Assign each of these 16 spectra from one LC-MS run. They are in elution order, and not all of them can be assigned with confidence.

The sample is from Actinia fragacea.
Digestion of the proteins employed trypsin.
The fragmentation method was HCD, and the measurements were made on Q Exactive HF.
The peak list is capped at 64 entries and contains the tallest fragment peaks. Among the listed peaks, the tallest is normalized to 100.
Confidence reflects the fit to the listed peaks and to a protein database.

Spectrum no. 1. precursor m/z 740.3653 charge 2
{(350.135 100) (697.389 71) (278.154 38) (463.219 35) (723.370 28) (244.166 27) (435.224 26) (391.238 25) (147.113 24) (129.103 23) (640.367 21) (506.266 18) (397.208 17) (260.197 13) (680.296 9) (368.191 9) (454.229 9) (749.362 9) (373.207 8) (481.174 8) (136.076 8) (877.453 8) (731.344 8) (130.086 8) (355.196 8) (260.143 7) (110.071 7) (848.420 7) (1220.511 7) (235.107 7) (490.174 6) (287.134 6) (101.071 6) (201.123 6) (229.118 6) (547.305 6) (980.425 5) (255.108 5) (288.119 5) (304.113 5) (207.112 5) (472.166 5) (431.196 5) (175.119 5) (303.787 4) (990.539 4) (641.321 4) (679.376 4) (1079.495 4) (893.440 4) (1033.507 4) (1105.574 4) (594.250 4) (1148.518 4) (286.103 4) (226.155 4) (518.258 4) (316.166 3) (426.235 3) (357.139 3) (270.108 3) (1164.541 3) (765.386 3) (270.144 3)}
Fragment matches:
mz,ion
147.113,y1
260.197,y2
547.305,y5
749.362,y7
877.453,y8
990.539,y9
1105.574,y10
304.113,b3
490.174,b5
731.344,b7
1220.511,b12
129.103,y1-H2O
130.086,y1-NH3
286.103,b3-H2O
357.139,b4-H2O
472.166,b5-H2O
Candidate: SDTADIKSDTADLK
Match probability: 35%
Alternative assignments: SDTADLKSDTADLK (confidence 30%); SDTADLKSDTADIK (confidence 30%)
Leucine and isoleucine cannot be told apart here.
Precursor neutral mass: 1478.716 Da

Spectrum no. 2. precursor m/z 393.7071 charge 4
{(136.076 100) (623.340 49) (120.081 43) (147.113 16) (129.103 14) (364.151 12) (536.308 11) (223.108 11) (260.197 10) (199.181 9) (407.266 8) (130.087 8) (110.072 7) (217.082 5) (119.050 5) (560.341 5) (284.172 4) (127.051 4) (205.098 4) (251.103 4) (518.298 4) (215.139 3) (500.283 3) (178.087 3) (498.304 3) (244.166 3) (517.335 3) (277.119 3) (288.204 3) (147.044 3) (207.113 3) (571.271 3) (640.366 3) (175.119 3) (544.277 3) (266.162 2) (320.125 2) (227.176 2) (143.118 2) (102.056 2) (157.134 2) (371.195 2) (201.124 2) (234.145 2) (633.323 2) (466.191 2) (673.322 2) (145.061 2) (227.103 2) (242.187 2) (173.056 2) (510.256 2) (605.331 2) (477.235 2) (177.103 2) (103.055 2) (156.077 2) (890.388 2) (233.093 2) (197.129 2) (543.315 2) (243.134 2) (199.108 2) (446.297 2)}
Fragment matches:
mz,ion
147.113,y1
284.172,y2
498.304,y4
205.098,b2
320.125,b3
890.388,b8
129.103,y1-H2O
130.087,y1-NH3
266.162,y2-H2O
177.103,a2
571.271,int PEKTD
102.056,immonium E
110.072,immonium H
120.081,immonium F
Candidate: FGDPEKTDLATIHK
Match probability: 90%
Alternative assignments: none
Cleavages seen: 6 of 13
Precursor neutral mass: 1570.799 Da

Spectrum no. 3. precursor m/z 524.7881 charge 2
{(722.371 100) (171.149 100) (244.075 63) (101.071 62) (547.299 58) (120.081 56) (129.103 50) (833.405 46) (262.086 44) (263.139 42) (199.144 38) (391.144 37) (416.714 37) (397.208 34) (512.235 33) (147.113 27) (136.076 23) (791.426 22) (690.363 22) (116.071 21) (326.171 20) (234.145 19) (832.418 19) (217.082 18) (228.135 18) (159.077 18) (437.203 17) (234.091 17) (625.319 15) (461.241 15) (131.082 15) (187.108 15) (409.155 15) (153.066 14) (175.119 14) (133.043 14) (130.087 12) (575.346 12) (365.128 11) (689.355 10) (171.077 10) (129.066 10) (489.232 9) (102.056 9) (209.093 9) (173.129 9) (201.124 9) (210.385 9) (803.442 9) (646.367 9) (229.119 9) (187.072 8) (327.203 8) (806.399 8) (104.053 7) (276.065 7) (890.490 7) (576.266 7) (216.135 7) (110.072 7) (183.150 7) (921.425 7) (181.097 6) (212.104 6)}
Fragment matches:
mz,ion
147.113,y1
234.145,y2
397.208,y3
512.235,y4
625.319,y5
722.371,y6
199.144,b2
327.203,b3
129.103,y1-H2O
130.087,y1-NH3
216.135,y2-H2O
832.418,y7-H2O
833.405,y7-NH3
416.714,y7-H2O(2+)
171.149,a2
326.171,int PLD
489.232,int PLDY
576.266,int PLDYS
101.071,immonium Q
136.076,immonium Y
Candidate: VVQPLDYSK
Match probability: 99%
Alternative assignments: none
Cleavages seen: 7 of 8
Precursor neutral mass: 1047.562 Da

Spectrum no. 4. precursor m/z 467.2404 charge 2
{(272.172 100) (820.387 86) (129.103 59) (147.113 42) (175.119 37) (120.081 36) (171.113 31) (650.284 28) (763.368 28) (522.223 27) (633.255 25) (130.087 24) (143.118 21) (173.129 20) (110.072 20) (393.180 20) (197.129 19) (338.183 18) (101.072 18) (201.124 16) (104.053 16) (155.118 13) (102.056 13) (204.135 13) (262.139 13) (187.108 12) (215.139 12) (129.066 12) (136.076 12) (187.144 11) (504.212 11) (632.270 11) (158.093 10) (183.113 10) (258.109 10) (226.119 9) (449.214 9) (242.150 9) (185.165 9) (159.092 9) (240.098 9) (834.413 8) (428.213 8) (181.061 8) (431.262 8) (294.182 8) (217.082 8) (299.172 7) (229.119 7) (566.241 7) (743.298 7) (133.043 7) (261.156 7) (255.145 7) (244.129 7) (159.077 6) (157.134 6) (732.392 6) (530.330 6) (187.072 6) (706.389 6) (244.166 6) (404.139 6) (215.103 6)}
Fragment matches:
mz,ion
147.113,y1
262.139,y2
393.180,y3
522.223,y4
650.284,y5
763.368,y6
820.387,y7
171.113,b2
129.103,y1-H2O
130.087,y1-NH3
244.129,y2-H2O
504.212,y4-H2O
632.270,y5-H2O
633.255,y5-NH3
143.118,a2
299.172,int GLQ
428.213,int GLQE
101.072,immonium Q
102.056,immonium E
104.053,immonium M
Candidate: LGLQEMDK
Match probability: 99%
Alternative assignments: none
Cleavages seen: 7 of 7
Precursor neutral mass: 932.466 Da

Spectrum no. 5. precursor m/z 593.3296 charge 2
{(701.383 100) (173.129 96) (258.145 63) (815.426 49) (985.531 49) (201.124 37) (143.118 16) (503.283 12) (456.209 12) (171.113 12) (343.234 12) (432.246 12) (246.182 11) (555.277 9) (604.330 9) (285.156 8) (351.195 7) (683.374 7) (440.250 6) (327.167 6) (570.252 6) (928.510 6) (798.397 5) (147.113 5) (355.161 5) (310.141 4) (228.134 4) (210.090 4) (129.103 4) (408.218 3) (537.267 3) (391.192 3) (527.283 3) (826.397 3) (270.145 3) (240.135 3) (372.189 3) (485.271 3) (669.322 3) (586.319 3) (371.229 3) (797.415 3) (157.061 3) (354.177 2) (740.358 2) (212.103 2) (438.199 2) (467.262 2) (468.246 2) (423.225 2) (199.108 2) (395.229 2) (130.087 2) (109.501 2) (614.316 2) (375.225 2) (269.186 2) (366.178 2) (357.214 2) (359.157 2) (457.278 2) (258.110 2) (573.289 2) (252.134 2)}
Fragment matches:
mz,ion
147.113,y1
246.182,y2
375.225,y3
432.246,y4
503.283,y5
604.330,y6
701.383,y7
351.195,y7(2+)
815.426,y8
408.218,y8(2+)
928.510,y9
985.531,y10
201.124,b2
258.145,b3
371.229,b4
485.271,b5
683.374,b7
129.103,y1-H2O
130.087,y1-NH3
357.214,y3-H2O
586.319,y6-H2O
797.415,y8-H2O
798.397,y8-NH3
240.135,b3-H2O
467.262,b5-H2O
468.246,b5-NH3
173.129,a2
343.234,a4
457.278,a5
143.118,int LG-CO
171.113,int LG
199.108,int PT
212.103,int NP
228.134,int LN
252.134,int PTA-H2O
258.110,int AGE
270.145,int PTA
285.156,int GLN
327.167,int PTAG
359.157,int TAGE
456.209,int PTAGE
555.277,int PTAGEV
Candidate: SLGLNPTAGEVK
Match probability: 99%
Alternative assignments: none
Cleavages seen: 10 of 11
Precursor neutral mass: 1184.645 Da

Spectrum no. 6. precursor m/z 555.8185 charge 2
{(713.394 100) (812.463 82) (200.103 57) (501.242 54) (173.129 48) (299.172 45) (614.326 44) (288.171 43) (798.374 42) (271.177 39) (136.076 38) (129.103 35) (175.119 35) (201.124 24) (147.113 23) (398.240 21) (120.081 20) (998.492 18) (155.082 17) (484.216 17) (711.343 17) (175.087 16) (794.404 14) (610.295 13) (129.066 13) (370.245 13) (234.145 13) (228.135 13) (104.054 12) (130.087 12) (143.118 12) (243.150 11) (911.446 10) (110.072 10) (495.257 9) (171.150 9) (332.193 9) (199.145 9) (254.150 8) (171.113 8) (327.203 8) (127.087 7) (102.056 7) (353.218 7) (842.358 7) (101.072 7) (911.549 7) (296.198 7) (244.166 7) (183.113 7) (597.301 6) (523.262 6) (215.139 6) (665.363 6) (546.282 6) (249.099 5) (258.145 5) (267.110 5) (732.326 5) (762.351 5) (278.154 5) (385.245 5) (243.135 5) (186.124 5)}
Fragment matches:
mz,ion
175.119,y1
501.242,y4
614.326,y5
713.394,y6
812.463,y7
129.066,b2
200.103,b3
299.172,b4
398.240,b5
484.216,y4-NH3
597.301,y5-NH3
101.072,a2
271.177,a4
370.245,a5
143.118,int AV-CO
171.113,int AV
171.150,int VV-CO
199.145,int VV
228.135,int GAV
327.203,int GAVV
Candidate: AGAVVVLPNDR
Match probability: 99%
Alternative assignments: none
Cleavages seen: 7 of 10
Precursor neutral mass: 1109.622 Da
Probably mixed in: ISISTSGGSFR (2+), giving b2 201.124, y5 523.262, y6 610.295, y7 711.343, y8 798.374, y10 998.492

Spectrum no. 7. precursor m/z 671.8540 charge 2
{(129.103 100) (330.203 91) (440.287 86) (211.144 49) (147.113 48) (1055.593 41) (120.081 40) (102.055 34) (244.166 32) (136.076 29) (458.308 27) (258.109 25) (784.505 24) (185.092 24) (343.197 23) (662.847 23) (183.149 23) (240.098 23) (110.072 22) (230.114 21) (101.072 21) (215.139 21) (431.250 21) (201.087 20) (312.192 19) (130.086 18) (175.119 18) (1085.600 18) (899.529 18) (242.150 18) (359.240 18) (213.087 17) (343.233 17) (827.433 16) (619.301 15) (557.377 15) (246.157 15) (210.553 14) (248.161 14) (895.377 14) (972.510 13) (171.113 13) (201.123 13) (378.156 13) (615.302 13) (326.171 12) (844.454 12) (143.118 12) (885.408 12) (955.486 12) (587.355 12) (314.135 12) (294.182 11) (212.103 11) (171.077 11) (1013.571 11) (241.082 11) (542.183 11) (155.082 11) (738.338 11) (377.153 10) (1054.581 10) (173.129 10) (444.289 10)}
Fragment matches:
mz,ion
147.113,y1
343.233,y3
440.287,y4
587.355,y5
294.182,y5(2+)
844.454,y7
972.510,y8
1085.600,y9
258.109,b2
129.103,y1-H2O
130.086,y1-NH3
827.433,y7-NH3
955.486,y8-NH3
240.098,b2-H2O
241.082,b2-NH3
738.338,b6-H2O
885.408,b7-H2O
101.072,a1
230.114,a2
343.197,a3
662.847,p-H2O(2+)
102.055,immonium E
120.081,immonium F
Candidate: QEIQQEFPPVK
Match probability: 99%
Alternative assignments: none
Cleavages seen: 7 of 10
Precursor neutral mass: 1341.693 Da

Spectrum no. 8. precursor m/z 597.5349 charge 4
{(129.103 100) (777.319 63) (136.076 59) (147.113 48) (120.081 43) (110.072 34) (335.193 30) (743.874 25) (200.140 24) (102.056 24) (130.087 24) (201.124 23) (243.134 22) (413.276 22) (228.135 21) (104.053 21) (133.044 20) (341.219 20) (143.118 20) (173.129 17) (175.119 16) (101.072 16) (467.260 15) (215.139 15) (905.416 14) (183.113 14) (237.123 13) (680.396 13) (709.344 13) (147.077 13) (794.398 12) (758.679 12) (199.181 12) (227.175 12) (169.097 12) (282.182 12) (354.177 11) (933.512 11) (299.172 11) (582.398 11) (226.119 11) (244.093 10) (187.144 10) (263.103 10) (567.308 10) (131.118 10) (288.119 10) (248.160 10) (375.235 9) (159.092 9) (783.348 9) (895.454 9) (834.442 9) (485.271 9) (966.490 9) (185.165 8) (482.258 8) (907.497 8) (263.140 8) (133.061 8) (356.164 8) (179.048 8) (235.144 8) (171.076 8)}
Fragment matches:
mz,ion
147.113,y1
777.319,y7
905.416,y8
783.348,y14(2+)
758.679,y20(3+)
709.344,b6
129.103,y1-H2O
130.087,y1-NH3
288.119,int TAD
102.056,immonium E
104.053,immonium M
110.072,immonium H
133.044,immonium C(cam)
Candidate: IC[Carbamidomethyl]ANHLITADMELKPNC[Carbamidomethyl]GSDK
Match probability: 90%
Alternative assignments: none
Cleavages seen: 6 of 20
Precursor neutral mass: 2386.110 Da

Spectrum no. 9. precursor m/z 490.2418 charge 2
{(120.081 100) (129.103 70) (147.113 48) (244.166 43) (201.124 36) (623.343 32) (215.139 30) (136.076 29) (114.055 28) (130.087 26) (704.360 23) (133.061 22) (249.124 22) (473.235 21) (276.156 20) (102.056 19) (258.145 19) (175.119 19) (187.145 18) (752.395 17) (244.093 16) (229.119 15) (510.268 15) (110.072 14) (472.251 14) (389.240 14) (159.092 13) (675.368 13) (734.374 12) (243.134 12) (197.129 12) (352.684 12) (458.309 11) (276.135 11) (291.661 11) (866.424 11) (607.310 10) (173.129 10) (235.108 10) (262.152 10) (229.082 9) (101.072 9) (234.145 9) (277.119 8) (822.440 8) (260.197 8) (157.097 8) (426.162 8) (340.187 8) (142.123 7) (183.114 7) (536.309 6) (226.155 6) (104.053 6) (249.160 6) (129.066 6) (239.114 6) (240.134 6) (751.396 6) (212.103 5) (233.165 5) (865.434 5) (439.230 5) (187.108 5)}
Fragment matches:
mz,ion
147.113,y1
276.156,y2
389.240,y3
536.309,y4
623.343,y5
751.396,y6
866.424,y7
114.055,b1
229.082,b2
129.103,y1-H2O
130.087,y1-NH3
258.145,y2-H2O
734.374,y6-NH3
426.162,b4-H2O
101.072,immonium Q
102.056,immonium E
120.081,immonium F
Candidate: [Acetyl]-ADQSFIEK
Match probability: 99%
Alternative assignments: none
Cleavages seen: 7 of 7
Precursor neutral mass: 978.469 Da

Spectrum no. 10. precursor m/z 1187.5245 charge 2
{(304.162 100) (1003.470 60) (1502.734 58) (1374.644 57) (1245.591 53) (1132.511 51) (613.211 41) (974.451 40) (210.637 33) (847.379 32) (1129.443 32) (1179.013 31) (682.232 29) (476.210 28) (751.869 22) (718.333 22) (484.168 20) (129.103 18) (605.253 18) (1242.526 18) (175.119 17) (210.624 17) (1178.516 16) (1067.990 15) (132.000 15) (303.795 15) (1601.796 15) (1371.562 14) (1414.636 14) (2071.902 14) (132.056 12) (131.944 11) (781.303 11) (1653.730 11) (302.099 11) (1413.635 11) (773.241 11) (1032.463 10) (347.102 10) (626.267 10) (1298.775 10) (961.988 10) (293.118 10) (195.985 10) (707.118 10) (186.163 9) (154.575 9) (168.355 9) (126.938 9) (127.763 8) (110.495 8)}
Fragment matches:
mz,ion
175.119,y1
304.162,y2
476.210,y4
605.253,y5
718.333,y6
847.379,y7
1003.470,y9
1132.511,y10
1245.591,y11
1374.644,y12
1502.734,y13
751.869,y13(2+)
1601.796,y14
974.451,y17(2+)
484.168,b5
613.211,b6
773.241,b7
1129.443,b10
1242.526,b11
1371.562,b12
1178.516,p-H2O(2+)
1179.013,p-NH3(2+)
302.099,int DGE
347.102,int GEC[Carbamidomethyl]
Candidate: [Gln->pyro-Glu]-QEADGEC[Carbamidomethyl]VKELEGVELEGDER
Match probability: 99%
Alternative assignments: none
Cleavages seen: 15 of 20
Precursor neutral mass: 2373.034 Da

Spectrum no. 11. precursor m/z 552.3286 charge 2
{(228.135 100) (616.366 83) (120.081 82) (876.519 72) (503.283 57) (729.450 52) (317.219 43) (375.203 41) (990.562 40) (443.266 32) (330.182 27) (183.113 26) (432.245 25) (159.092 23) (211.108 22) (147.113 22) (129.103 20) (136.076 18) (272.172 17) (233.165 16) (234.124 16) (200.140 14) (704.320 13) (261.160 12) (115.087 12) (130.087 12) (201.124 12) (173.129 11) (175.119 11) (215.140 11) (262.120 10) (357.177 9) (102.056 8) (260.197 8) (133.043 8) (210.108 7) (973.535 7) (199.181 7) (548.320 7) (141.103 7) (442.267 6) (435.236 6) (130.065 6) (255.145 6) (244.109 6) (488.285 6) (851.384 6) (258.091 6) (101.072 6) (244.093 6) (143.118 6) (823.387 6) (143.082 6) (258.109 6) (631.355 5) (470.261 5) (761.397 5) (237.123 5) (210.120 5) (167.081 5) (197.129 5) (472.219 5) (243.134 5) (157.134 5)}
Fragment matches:
mz,ion
147.113,y1
260.197,y2
317.219,y3
432.245,y4
503.283,y5
616.366,y6
729.450,y7
876.519,y8
990.562,y9
228.135,b2
375.203,b3
488.285,b4
129.103,y1-H2O
130.087,y1-NH3
973.535,y9-NH3
211.108,b2-NH3
200.140,a2
233.165,int FL-CO
234.124,int NF-CO
244.093,int ADG
261.160,int FL
262.120,int NF
357.177,int IADG
120.081,immonium F
Candidate: INFLIADGLK
Match probability: 99%
Alternative assignments: none
Cleavages seen: 9 of 9
Precursor neutral mass: 1102.643 Da

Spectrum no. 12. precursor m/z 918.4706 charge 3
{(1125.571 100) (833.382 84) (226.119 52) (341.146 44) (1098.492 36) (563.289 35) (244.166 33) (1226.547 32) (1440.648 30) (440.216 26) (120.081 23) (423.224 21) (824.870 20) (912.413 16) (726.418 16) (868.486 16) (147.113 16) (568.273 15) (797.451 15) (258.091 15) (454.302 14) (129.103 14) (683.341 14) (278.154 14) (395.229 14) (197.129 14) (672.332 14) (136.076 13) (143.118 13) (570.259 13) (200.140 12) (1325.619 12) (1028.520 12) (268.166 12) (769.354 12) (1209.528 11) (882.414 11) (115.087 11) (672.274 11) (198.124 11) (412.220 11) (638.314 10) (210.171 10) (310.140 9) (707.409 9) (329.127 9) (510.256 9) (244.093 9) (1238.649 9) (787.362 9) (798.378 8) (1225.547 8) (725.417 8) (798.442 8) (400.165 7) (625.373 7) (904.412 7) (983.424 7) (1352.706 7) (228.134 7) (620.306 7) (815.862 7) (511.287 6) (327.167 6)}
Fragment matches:
mz,ion
147.113,y1
244.166,y2
454.302,y4
625.373,y6
726.418,y7
797.451,y8
868.486,y9
1028.520,y10
1125.571,y11
563.289,y11(2+)
1238.649,y12
1352.706,y13
511.287,b5
725.417,b7
129.103,y1-H2O
197.129,b2-H2O
268.166,b3-H2O
707.409,b7-H2O
327.167,int PQT
329.127,int PC[Carbamidomethyl]A
400.165,int PC[Carbamidomethyl]AA
120.081,immonium F
Candidate: LTAPQTINEGQTFNLPC[Carbamidomethyl]AATGNPLPK
Match probability: 99%
Alternative assignments: none
Cleavages seen: 13 of 25
Precursor neutral mass: 2752.390 Da

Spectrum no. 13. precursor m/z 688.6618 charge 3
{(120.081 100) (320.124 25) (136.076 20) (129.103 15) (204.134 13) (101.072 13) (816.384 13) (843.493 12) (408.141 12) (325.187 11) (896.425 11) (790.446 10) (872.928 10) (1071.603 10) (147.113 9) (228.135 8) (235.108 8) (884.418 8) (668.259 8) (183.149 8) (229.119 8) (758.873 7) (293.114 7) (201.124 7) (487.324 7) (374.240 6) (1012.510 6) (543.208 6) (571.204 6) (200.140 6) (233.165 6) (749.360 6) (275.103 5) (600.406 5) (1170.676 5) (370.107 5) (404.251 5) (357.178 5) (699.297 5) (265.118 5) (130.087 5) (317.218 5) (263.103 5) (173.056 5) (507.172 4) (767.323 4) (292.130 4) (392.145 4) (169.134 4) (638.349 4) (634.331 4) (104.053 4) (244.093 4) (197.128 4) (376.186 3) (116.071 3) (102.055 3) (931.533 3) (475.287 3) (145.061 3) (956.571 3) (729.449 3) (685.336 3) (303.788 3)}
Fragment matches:
mz,ion
147.113,y1
204.134,y2
317.218,y3
404.251,y4
475.287,y5
638.349,y6
884.418,y8
1012.510,y9
685.336,y12(2+)
758.873,y13(2+)
816.384,y14(2+)
872.928,y15(2+)
173.056,b2
320.124,b3
129.103,y1-H2O
130.087,y1-NH3
145.061,a2
292.130,a3
201.124,int SL
229.119,int ID
235.108,int YA
263.103,int DF
376.186,int FID
392.145,int DFE
507.172,int DFED
102.055,immonium E
104.053,immonium M
120.081,immonium F
136.076,immonium Y
Candidate: DGFIDFEDLKDMYASLGK
Match probability: 99%
Alternative assignments: none
Cleavages seen: 13 of 17
Precursor neutral mass: 2062.964 Da

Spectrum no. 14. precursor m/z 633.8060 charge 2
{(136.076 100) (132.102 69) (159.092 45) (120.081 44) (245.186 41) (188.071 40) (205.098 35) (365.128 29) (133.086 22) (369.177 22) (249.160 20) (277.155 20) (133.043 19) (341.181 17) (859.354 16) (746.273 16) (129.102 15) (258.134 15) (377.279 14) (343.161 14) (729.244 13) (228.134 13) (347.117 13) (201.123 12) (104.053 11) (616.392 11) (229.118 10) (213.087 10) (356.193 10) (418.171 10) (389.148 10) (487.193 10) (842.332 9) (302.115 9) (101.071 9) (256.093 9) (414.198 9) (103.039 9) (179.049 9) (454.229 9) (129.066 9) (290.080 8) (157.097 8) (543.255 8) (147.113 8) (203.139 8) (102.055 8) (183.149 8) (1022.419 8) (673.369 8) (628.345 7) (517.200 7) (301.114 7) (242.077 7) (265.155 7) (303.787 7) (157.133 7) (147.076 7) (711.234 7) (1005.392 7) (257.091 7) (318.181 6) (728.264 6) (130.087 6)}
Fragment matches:
mz,ion
132.102,y1
245.186,y2
517.200,b5
746.273,b7
859.354,b8
1022.419,b9
242.077,b3-H2O
728.264,b7-H2O
729.244,b7-NH3
842.332,b8-NH3
1005.392,b9-NH3
301.114,int AND
343.161,int NDI
389.148,int SDW
414.198,int ANDI
487.193,int DWAN
136.076,immonium Y
159.092,immonium W
Candidate: GSDWANDIYLI
Match probability: 99%
Alternative assignments: none
Cleavages seen: 5 of 10
Precursor neutral mass: 1265.597 Da

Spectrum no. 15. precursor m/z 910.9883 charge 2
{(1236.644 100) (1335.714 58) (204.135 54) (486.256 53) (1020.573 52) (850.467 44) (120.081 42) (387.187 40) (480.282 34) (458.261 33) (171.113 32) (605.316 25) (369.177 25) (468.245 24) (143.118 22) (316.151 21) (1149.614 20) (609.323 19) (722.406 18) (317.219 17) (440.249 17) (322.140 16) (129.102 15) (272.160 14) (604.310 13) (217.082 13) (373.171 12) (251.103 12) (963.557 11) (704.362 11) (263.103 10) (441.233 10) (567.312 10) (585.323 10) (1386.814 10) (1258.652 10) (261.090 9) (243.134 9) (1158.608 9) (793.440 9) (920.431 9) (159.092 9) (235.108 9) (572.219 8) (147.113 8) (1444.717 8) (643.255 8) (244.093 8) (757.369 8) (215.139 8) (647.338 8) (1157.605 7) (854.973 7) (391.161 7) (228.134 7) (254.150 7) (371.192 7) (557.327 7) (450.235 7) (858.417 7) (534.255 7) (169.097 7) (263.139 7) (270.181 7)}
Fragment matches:
mz,ion
147.113,y1
204.135,y2
317.219,y3
480.282,y4
609.323,y5
722.406,y6
793.440,y7
850.467,y8
963.557,y9
1020.573,y10
1149.614,y11
1236.644,y12
1335.714,y13
171.113,b2
272.160,b3
387.187,b4
486.256,b5
585.323,b6
858.417,b9
129.102,y1-H2O
254.150,b3-H2O
369.177,b4-H2O
468.245,b5-H2O
567.312,b6-H2O
143.118,a2
458.261,a5
557.327,a6
215.139,int LT
217.082,int TD
228.134,int GLG
243.134,int LE
316.151,int TDV
371.192,int GALE
373.171,int VSEG
Candidate: GLTDVVSEGLGALEYIGK
Match probability: 99%
Alternative assignments: none
Cleavages seen: 16 of 17
Precursor neutral mass: 1819.962 Da

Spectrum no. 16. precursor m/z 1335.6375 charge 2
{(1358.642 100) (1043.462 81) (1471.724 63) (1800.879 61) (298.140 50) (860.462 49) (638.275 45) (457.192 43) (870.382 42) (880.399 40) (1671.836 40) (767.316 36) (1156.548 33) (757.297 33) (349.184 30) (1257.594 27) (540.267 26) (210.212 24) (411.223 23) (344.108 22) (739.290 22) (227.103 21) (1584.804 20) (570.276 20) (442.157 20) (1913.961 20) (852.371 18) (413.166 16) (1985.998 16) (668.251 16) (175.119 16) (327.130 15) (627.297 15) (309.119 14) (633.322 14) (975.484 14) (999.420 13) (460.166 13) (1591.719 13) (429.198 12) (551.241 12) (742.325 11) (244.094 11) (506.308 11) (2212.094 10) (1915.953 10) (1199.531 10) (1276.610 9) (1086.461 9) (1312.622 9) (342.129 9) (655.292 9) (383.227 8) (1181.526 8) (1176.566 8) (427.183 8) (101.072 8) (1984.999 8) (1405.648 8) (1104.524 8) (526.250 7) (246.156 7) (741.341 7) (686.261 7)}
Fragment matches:
mz,ion
175.119,y1
349.184,y3
551.241,y5
638.275,y6
767.316,y7
880.399,y8
1043.462,y9
1156.548,y10
1257.594,y11
1358.642,y12
1471.724,y13
1584.804,y14
1671.836,y15
1800.879,y16
1913.961,y17
1984.999,y18
460.166,b4
686.261,b6
757.297,b7
870.382,b8
999.420,b9
1086.461,b10
1199.531,b11
1312.622,b12
327.130,b3-H2O
442.157,b4-H2O
668.251,b6-H2O
739.290,b7-H2O
852.371,b8-H2O
1181.526,b11-H2O
227.103,int PE
244.094,int QD
298.140,int PEA
342.129,int DPE
411.223,int PEAI
413.166,int DPEA
540.267,int PEAIE
627.297,int PEAIES
101.072,immonium Q
1985.998,y18 13C
Candidate: ESQDPEAIESLITTLYLESSDSSR
Match probability: 99%
Alternative assignments: none
Cleavages seen: 17 of 23
Precursor neutral mass: 2669.260 Da